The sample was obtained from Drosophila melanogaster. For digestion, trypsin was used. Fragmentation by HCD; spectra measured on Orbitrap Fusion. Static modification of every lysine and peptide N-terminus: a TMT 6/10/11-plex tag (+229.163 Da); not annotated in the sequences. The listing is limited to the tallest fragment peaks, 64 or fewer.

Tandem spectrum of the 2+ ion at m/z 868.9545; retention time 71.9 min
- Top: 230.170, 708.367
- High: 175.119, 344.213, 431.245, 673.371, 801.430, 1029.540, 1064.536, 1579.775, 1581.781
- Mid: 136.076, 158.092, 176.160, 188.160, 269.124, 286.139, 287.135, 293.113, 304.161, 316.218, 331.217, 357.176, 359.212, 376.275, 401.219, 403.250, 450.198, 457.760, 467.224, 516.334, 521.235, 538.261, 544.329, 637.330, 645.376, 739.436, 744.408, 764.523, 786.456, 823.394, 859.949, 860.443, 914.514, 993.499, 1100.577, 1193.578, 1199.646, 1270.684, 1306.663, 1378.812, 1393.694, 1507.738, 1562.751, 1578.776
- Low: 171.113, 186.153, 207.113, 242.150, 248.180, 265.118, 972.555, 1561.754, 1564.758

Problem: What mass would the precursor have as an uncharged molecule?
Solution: M = (m/z − 1.00728) × 2 = 1735.894 Da.

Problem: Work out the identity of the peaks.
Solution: y(1) +R at 175.12 | y(2) +E at 304.16 | y(3) +Y at 467.22 | y(4) +A at 538.26 | y(5) +V at 637.33 | y(6) +A at 708.37 | y(7) +D at 823.39 | y(9) +GL at 993.50 | y(10) +A at 1064.54 | y(11) +E at 1193.58 | y(12) +L at 1306.66 | y(13) +S at 1393.69 | b(1) +N at 344.21 | b(2) +S at 431.25 | b(3) +L at 544.33 | b(4) +E at 673.37 | b(5) +A at 744.41 | b(6) +G at 801.43 | b(7) +L at 914.51 | b(8) +D at 1029.54 | b(9) +A at 1100.58 | b(10) +V at 1199.65 | b(11) +A at 1270.68 | y(1)-NH3 at 158.09 | y(2)-NH3 at 287.14 | y(3)-NH3 at 450.20 | y(4)-NH3 at 521.24 | a(1) at 316.22 | a(2) at 403.25 | a(3) at 516.33 | a(4) at 645.38 | precursor-H2O²⁺ at 859.95 | precursor-NH3²⁺ at 860.44 | int(GL) at 171.11 | int(AGL) at 242.15 | int(YE-CO) at 265.12 | int(GLD) at 286.14 | int(YE) at 293.11 | int(AGLD) at 357.18 | immonium Y at 136.08 | whole tag at 230.17

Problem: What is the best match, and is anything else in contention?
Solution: NSLEAGLDAVAYER
Confidence: confident

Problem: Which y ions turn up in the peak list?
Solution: y1, y2, y3, y4, y5, y6, y7, y9, y10, y11, y12 and y13.

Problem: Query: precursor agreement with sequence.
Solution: Theory gives m/z 868.9545; the error is then 0.0 ppm.

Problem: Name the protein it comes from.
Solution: Flavin-containing monooxygenase (Fmo2, Q95V23), residues 26 to 39.

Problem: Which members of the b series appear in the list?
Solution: b1, b2, b3, b4, b5, b6, b7, b8, b9, b10 and b11.